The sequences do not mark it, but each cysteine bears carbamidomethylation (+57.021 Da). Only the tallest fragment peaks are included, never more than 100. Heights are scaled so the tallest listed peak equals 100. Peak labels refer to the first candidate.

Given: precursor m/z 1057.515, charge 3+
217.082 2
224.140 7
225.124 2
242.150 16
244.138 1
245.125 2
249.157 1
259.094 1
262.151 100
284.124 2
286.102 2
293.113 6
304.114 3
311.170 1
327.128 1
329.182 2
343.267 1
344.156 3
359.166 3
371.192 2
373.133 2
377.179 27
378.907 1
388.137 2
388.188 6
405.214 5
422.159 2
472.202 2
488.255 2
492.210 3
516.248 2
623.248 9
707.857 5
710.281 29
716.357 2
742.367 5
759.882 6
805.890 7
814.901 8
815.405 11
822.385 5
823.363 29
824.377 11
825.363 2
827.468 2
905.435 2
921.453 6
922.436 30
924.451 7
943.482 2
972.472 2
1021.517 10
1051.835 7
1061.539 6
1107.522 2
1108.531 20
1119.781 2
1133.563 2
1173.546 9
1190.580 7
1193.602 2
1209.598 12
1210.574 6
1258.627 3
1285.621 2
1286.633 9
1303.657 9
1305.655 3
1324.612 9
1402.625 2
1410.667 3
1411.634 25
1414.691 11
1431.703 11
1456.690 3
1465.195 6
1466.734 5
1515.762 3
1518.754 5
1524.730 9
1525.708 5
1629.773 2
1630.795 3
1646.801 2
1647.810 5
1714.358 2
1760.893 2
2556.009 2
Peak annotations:
217.082	int. DT
224.140	b2-H2O
225.124	b2-NH3
242.150	b2
244.138	y2-H2O
245.125	y2-NH3
259.094	int. EE
262.151	y2
286.102	int. SDT-H2O
293.113	int. YE
304.114	int. SDT
311.170	int. LQS-H2O
329.182	int. LQS
344.156	int. QSQ
359.166	y3-H2O
371.192	int. ELQ
377.179	y3
388.137	int. EEE
388.188	b3-NH3
405.214	b3
422.159	int. YEE
492.210	y4
516.248	b4-H2O
623.248	y5
707.857	b11-NH3^2
710.281	y6
716.357	b11^2
759.882	b12^2
814.901	b13-H2O^2
815.405	b13-NH3^2
823.363	y7
905.435	b7
922.436	y8
972.472	b16-H2O^2
1021.517	y9
1051.835	precursor-NH3^3
1061.539	b8
1108.531	y10
1133.563	y20^2
1173.546	b9-NH3
1190.580	b9
1209.598	y11
1285.621	b10-H2O
1286.633	b10-NH3
1303.657	b10
1324.612	y12
1411.634	y13
1414.691	b11-NH3
1431.703	b11
1456.690	y25-NH3^2
1465.195	y25^2
1518.754	b12
1524.730	y14
1629.773	b13-NH3
1646.801	b13
Likeliest peptide: QLYEEEIRELQSQISDTSVVLSMDN[Deamidated]SR
Reliability: secure
Chemical formula: C132H216N36O52S; Cleavages seen: 21 of 26; Organism: Homo sapiens; Neutral mass: 3169.523 Da; Order not shown by the fragments: Q1-L2, E4-I7, S26-R27

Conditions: Source organism: Homo sapiens. Conditions of this sample: material: colon mucosa biopsy; clinical group: rheumatoid arthritis, gastrointestinal healthy; method: label-free LC-MS/MS, Q Exactive Plus, positive DDA. Digestion enzyme: trypsin. Precursor fragmentation: HCD.